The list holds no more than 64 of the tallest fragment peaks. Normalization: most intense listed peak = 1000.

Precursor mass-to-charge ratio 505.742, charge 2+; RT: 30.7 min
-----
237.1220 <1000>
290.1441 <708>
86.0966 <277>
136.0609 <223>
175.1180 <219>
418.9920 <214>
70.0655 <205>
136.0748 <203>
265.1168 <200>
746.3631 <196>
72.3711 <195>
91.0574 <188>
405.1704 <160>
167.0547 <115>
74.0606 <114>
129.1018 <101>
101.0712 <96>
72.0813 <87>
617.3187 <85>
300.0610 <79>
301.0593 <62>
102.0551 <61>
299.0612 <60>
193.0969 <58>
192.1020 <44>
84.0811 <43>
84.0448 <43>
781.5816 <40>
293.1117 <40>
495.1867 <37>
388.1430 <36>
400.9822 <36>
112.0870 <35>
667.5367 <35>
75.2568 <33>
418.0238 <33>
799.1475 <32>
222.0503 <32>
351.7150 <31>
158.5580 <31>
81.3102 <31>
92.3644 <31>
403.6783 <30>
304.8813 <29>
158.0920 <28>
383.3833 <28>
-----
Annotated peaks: [(175.1180, "y1"), (290.1441, "y2"), (405.1704, "y3"), (617.3187, "y5"), (746.3631, "y6"), (265.1168, "b2"), (158.0920, "y1-NH3"), (388.1430, "y3-NH3"), (74.0606, "a1"), (237.1220, "a2"), (293.1117, "internal-YE"), (72.0813, "imm(V)"), (84.0448, "imm(E-H2O)"), (86.0966, "imm(L/I)"), (102.0551, "imm(E)"), (112.0870, "imm(R-NH3)"), (136.0748, "imm(Y)")]
ID: TYEIVN[Deamidated]DR - high, 99%
Mods: deamidation on N6; Theoretical neutral mass: 1009.4716 Da; Explained intensity: 62%; Backbone bonds with an ion: 5 of 7; Protein: Putative VacJ-like lipoprotein (NITMOv2_4549, A0A0K2GJ00); Taxon: Nitrospira moscoviensis; Observed mass: 1009.469 Da

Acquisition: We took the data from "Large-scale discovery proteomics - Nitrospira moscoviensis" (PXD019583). The sample originates from Nitrospira moscoviensis. Experimental condition: run type: fraction series; strain: M-1; genome: NZ_CP011801.1; material: cells; medium: NOB mineral salts medium with nitrite; setting: membrane bioreactor, steady state; extract: soluble protein fraction, high pH reversed-phase fractionated; fraction: high pH fraction 1. Enzyme: trypsin. The spectra were recorded on Q Exactive.